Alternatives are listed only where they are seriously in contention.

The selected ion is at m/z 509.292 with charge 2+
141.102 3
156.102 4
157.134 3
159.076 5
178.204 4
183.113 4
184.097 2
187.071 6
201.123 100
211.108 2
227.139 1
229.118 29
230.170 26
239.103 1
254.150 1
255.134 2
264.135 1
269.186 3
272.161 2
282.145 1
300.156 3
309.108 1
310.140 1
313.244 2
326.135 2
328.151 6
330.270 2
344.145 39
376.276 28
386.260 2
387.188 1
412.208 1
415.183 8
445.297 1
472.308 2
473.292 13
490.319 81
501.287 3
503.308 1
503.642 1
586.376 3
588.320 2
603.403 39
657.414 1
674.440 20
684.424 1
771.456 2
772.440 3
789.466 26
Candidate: DIDALNK[TMT6plex]
Confidence: almost certain
Close rivals: none in contention
Mods: a TMT 6/10/11-plex tag on K7 | Theoretical neutral mass: 1016.5705 Da | Intensity explained: 89% | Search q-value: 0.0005 | From protein: Aldo-keto reductase family 1 member D1 (Akr1d1, Q8VCX1) | Species: Mus musculus | Observed mass: 1016.569 Da | Order not fixed by the main ion series: D1-I2
Peak annotations: y1 376.276, y2 490.319, y3 603.403, y4 674.440, y5 789.466, b2 229.118, b3 344.145, b4 415.183, y2-H2O 472.308, y2-NH3 473.292, y3-NH3 586.376, y4-NH3 657.414, y5-H2O 771.456, y5-NH3 772.440, b2-H2O 211.108, b3-H2O 326.135, a2 201.123, a4 387.188, DA-CO internal 159.076, DA internal 187.071, IDA internal 300.156, tag ion 230.170

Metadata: The sample originates from Mus musculus. Conditions of this sample: run type: fraction series; material: liver; genotype: Hlcs floxed; time: 24 h fasted; tmt mix: eGFP-injected control and iCre-injected Hlcs liver knockout; fraction: 10. Cleavage enzyme: trypsin. Setup: Orbitrap Fusion Lumos, HCD.